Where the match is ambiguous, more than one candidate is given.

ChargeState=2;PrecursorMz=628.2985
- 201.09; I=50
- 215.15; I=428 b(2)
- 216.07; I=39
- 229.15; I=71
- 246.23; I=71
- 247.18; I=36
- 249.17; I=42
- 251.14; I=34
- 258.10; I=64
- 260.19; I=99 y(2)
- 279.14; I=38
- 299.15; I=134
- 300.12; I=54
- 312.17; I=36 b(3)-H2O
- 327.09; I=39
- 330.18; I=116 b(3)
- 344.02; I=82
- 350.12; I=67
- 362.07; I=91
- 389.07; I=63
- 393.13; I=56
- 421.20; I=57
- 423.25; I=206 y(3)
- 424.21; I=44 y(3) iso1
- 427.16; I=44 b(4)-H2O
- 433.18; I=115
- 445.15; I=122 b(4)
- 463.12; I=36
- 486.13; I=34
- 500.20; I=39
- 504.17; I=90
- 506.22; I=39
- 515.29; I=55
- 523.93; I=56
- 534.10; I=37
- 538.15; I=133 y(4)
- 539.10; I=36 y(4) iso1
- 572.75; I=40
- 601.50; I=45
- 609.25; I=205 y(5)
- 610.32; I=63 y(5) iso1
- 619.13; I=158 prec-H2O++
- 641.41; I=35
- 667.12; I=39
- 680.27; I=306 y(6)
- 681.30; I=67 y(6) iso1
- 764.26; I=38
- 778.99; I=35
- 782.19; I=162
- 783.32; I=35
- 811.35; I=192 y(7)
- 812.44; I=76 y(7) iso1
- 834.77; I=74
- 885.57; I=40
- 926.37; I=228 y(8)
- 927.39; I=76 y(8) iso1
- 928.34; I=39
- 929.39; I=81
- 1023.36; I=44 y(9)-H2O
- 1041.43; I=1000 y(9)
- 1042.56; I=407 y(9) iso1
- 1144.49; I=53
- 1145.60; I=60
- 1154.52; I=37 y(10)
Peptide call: TLDDMAADYIK
How sure: 0.99
Next best: none
Mods: none | Elemental formula: C54H86N12O20S | From protein: Dimodular nonribosomal peptide synthase (dhbF, P45745) | Species: Bacillus subtilis | Measured neutral mass: 1254.582 Da

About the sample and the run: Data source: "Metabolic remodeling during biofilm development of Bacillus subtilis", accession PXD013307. Species: Bacillus subtilis subsp. subtilis NCIB 3610 = ATCC 6051 = DSM 10. Sample details: strain: NCIB 3610; material: pellicle biofilm cells; time: 28 h. Cleaved with trypsin. The method of fragmentation was HCD. MS2 resolution: low (0.5 m/z tolerance).